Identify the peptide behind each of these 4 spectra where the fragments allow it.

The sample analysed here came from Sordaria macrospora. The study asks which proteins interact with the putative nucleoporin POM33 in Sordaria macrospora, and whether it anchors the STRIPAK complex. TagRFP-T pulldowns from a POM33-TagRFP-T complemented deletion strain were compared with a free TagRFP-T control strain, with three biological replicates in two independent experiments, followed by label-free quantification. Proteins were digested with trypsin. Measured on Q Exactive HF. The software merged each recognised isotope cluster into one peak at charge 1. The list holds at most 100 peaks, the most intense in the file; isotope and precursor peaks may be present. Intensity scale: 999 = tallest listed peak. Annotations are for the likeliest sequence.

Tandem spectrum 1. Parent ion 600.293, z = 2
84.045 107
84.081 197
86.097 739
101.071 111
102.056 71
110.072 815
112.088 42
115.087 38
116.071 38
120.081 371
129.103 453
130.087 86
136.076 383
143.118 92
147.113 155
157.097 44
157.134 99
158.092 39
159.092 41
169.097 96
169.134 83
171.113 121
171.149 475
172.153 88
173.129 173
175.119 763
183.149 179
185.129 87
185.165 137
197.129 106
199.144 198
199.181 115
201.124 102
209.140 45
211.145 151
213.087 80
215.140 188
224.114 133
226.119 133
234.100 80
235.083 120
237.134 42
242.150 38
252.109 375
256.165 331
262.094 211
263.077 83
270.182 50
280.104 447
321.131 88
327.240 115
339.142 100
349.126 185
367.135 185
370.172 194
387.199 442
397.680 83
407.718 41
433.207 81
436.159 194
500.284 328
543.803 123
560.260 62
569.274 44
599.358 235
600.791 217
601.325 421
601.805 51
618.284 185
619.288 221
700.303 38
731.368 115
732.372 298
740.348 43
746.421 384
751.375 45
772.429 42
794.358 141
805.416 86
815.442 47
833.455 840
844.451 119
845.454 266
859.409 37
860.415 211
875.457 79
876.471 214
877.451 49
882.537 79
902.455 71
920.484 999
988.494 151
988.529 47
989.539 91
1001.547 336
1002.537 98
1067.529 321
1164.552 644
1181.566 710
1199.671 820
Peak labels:
y1: 175.119
y3: 387.199
y4: 500.284
y6: 746.421
y7: 833.455
y8: 920.484
b2: 280.104
b3: 367.135
b6: 700.303
y1-17: 158.092
y3-17: 370.172
y7-18: 815.442
b2-18: 262.094
b2-17: 263.077
b3-18: 349.126
b4-18: 436.159
a2: 252.109
a3: 339.142
internal LP-28: 183.149
internal LP: 211.145
internal PD: 213.087
imm. L/I: 86.097
imm. H: 110.072
imm. R-17: 112.088
imm. F: 120.081
Assignment: [Formyl]-NHSSFVLPDR 85%; else something else 15%
Modifications: formylation on the N-terminus
Chemical formula: C52H78N16O17
Backbone bonds with an ion: 6 of 9
Neutral mass: 1198.571 Da

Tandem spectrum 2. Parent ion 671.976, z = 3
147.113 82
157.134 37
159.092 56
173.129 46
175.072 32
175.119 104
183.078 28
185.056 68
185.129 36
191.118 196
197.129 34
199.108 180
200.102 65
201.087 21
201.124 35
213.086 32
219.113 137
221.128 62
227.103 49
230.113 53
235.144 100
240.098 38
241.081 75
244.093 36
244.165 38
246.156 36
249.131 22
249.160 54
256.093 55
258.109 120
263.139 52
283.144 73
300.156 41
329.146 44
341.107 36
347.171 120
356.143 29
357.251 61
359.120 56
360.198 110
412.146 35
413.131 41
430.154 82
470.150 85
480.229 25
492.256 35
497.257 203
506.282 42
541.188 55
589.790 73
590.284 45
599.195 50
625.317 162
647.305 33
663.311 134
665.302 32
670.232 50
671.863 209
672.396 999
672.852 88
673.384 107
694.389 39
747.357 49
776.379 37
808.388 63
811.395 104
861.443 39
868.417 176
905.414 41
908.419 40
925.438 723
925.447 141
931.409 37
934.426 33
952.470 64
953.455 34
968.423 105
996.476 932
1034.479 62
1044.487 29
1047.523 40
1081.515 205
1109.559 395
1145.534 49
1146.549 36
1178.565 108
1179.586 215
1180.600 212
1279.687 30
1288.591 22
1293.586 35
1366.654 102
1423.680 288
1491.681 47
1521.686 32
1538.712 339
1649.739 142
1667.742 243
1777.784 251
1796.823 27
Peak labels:
y1: 175.119
y2: 246.156
y3: 360.198
y4: 497.257
y4(2+): 249.131
y5: 625.317
y6: 811.395
y7: 868.417
y8: 925.438
y9: 996.476
y10: 1109.559
y13: 1366.654
y14: 1423.680
y15: 1538.712
y16: 1667.742
b2: 219.113
b3: 347.171
y4-17: 480.229
y8-17: 908.419
y15-17: 1521.686
y16-18: 1649.739
y17-18: 1777.784
a2: 191.118
internal AL-28: 157.134
internal EA-18: 183.078
internal AL: 185.129
internal AQ: 200.102
internal EA: 201.087
internal QE-28: 230.113
internal QE-18: 240.098
internal GGE: 244.093
internal QE: 258.109
internal AQE: 329.146
internal EN[Deamidated]GG: 359.120
internal QEN[Deamidated]G: 430.154
imm. W: 159.092
Assignment: FAQEN[Deamidated]GGEALAGGWQHNAR 90%
Modifications: deamidation on N5
Chemical formula: C86H124N28O29
Backbone bonds with an ion: 15 of 18
Neutral mass: 2012.906 Da

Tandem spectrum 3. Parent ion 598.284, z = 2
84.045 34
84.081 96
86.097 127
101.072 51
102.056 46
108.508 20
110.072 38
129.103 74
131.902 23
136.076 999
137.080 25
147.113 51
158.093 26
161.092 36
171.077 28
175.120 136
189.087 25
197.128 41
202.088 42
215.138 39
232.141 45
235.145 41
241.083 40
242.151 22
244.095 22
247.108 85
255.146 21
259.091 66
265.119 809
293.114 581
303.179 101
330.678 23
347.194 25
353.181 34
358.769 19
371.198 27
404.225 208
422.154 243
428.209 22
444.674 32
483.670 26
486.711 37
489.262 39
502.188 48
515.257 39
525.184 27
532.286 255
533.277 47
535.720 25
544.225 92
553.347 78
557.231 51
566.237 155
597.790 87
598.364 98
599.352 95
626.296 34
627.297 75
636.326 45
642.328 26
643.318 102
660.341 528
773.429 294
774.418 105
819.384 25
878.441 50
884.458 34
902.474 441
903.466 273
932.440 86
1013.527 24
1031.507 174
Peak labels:
y1: 175.120
y2: 232.141
y3: 303.179
y4: 404.225
y5: 533.277
y7: 774.418
y8: 903.466
b2: 293.114
b3: 422.154
y1-17: 158.093
y5-18: 515.257
y6-18: 643.318
a2: 265.119
internal EE-18: 241.083
internal LQ: 242.151
internal EE: 259.091
imm. E-18: 84.045
imm. L/I: 86.097
imm. Q: 101.072
imm. E: 102.056
imm. Y: 136.076
imm. Y iso1: 137.080
Assignment: YEELQETAGR 75%; else something else 25%
Neutral mass: 1194.553 Da

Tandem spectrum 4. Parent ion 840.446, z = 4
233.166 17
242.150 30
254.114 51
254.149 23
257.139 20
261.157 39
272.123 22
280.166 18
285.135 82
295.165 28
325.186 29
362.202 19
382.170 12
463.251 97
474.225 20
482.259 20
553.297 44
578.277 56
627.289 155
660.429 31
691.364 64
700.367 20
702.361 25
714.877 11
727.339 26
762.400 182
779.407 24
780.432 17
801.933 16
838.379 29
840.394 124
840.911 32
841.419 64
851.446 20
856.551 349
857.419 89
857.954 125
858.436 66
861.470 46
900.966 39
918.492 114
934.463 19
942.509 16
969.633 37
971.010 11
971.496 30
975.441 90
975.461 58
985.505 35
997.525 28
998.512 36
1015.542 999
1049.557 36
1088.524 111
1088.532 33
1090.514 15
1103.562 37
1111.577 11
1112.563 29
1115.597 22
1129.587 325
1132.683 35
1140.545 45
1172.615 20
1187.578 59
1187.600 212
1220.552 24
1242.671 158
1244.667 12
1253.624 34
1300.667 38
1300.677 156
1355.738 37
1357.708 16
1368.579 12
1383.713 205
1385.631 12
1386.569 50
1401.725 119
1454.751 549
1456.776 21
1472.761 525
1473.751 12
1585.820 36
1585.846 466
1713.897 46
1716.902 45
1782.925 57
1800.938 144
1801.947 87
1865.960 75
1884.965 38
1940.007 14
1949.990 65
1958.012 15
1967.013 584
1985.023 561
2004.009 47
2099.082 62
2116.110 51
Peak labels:
y2: 261.157
y3: 362.202
y4: 463.251
y5: 578.277
y6: 691.364
y7: 762.400
y8: 861.470
y9: 918.492
y10: 1015.542
y11: 1129.587
y12: 1242.671
y13: 1355.738
b2: 285.135
b5: 627.289
b7: 838.379
b8: 975.441
b9: 1088.524
b10: 1187.600
b11: 1300.677
b12: 1401.725
b13: 1472.761
b14: 1585.846
b15(2+): 857.954
b18: 2004.009
b20(2+): 1115.597
b21(2+): 1172.615
y10-18: 997.525
y10-17: 998.512
y11-18: 1111.577
y11-17: 1112.563
y19-18: 1940.007
y19-17(2+): 971.010
b12-18: 1383.713
b13-18: 1454.751
b17-18: 1884.965
b19-18: 2099.082
a2: 257.139
internal PGV: 254.149
internal LNP: 325.186
internal PGVALD: 553.297
Assignment: HFINDPNHLVLTALQ[Deamidated]STTLLNPGVALDTTNK 55%; else HFINDPNHLVLTALQSTTLLNPGVALDTTNK at M+1 15%; else something else 30%
Either deamidation, or the instrument picked a heavier isotope.
Neutral mass: 3357.755 Da